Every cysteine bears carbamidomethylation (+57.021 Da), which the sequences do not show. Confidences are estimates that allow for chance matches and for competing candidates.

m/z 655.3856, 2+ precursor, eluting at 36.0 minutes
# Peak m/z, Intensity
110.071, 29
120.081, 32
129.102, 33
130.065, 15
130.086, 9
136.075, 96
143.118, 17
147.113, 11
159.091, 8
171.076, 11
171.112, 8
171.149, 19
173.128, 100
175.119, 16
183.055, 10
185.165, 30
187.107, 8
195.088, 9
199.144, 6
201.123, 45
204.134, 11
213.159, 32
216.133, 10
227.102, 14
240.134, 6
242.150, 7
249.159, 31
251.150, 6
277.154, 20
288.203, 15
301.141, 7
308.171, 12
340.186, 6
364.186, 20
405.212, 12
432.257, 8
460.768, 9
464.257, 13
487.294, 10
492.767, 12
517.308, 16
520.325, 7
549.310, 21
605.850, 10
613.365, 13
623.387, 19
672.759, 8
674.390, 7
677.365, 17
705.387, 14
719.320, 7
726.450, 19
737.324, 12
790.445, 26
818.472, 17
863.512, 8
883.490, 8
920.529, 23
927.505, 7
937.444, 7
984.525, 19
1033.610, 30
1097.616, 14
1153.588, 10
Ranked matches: {"VLLGHLLM[Oxidation]ELR": 0.99}
Molecular formula: C59H104N16O15S; Theoretical neutral mass: 1308.7588 Da; Precursor mass error: -1.6 ppm; Bond coverage: 8 of 10; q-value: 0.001; Source protein: Fc receptor-like A (FCRLA, Q7L513); Position in protein: 333-343; Taxon: Homo sapiens; Residues whose order the peaks leave open: L7-E9
Peak labels:
  213.159 b2+
  1033.610 y9-CH4SO+
  185.165 a2+
  110.071 H immonium
  790.445 y6+
  920.529 y8-CH4SO+
  549.310 y9++
  623.387 prec-CH4SO++
  984.525 y8+
  726.450 y6-CH4SO+
  677.365 y5+
  175.119 y1+
  517.308 y9-CH4SO++
  288.203 y2+
  1097.616 y9+
  464.257 y7++
  613.365 y5-CH4SO+
  492.767 y8++
  308.171 internal LGH
  605.850 y10++
  460.768 y8-CH4SO++
  432.257 y7-CH4SO++
  863.512 y7-CH4SO+
  520.325 b5+
  927.505 y7+

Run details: The biological source of the sample is Homo sapiens. Experimental condition: material: B cell receptor immunoglobulin (gel band); isotype: IgG. Proteins were subjected to digestion with trypsin. The instrument in this experiment was Orbitrap Exploris 480.